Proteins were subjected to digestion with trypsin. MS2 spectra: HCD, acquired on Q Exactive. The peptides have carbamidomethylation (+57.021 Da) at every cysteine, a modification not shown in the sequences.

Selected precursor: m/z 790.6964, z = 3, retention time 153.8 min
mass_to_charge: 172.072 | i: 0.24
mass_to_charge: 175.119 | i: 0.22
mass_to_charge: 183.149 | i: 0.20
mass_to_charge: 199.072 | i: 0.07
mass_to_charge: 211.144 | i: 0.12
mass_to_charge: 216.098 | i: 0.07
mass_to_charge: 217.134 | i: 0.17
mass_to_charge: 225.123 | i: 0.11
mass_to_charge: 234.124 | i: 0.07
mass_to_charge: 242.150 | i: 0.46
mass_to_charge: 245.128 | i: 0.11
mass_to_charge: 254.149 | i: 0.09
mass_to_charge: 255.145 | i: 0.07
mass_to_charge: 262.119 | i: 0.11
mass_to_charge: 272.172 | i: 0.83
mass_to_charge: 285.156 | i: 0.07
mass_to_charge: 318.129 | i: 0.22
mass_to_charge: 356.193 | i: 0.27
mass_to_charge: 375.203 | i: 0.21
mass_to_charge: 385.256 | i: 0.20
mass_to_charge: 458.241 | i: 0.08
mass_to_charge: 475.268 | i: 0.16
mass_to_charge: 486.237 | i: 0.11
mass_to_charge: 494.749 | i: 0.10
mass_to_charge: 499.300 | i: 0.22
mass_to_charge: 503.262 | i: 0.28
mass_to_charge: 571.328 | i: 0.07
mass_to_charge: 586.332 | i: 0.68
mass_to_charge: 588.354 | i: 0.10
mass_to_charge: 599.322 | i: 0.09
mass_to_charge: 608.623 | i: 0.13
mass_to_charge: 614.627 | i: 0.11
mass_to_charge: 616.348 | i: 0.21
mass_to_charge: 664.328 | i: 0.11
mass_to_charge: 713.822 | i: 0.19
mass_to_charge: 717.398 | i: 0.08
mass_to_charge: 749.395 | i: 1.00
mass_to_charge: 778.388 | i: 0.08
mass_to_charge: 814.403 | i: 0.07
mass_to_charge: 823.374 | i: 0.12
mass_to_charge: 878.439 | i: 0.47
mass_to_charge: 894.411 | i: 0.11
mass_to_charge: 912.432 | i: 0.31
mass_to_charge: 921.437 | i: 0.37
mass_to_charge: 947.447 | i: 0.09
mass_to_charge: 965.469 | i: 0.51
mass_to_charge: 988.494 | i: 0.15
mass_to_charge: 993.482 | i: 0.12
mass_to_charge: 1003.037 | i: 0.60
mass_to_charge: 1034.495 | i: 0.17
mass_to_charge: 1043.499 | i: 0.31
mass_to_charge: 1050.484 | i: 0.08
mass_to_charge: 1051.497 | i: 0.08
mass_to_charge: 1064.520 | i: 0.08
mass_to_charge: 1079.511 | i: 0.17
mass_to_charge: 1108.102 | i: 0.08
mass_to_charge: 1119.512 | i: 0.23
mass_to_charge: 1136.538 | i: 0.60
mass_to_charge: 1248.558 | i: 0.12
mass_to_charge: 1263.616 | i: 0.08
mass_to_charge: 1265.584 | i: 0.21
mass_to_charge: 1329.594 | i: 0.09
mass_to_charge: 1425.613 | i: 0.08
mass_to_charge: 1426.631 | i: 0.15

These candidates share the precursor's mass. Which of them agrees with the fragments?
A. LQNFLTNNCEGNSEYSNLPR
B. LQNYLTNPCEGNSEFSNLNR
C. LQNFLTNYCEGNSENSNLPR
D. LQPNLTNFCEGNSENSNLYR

Option A. Series b and y, matched ions: 18 for A, 3 for B, 10 for C and 2 for D.

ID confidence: 99%
Peak identities:
y(6): 749.395
y(2): 272.172
y(5): 586.332
y(10): 1136.538
y(8): 965.469
y(7): 878.439
b(2): 242.150
b(4): 503.262
b(3): 356.193
int(GN): 172.072
y(10)-NH3: 1119.512
y(1): 175.119
y(4): 499.300
y(6)++: 375.203
b(5): 616.348
y(11): 1265.584
int(LP-CO): 183.149
y(3): 385.256
y(9): 1079.511
a(4): 475.268
y(11)-NH3: 1248.558
int(LP): 211.144
b(2)-NH3: 225.123
int(NF): 262.119
b(4)-NH3: 486.237
a(5): 588.354
b(5)-NH3: 599.322
y(12): 1425.613
b(6): 717.398
y(5)-NH3++: 285.156
y(2)-NH3: 255.145
int(TN): 216.098
b(7)-NH3: 814.403
int(NF-CO): 234.124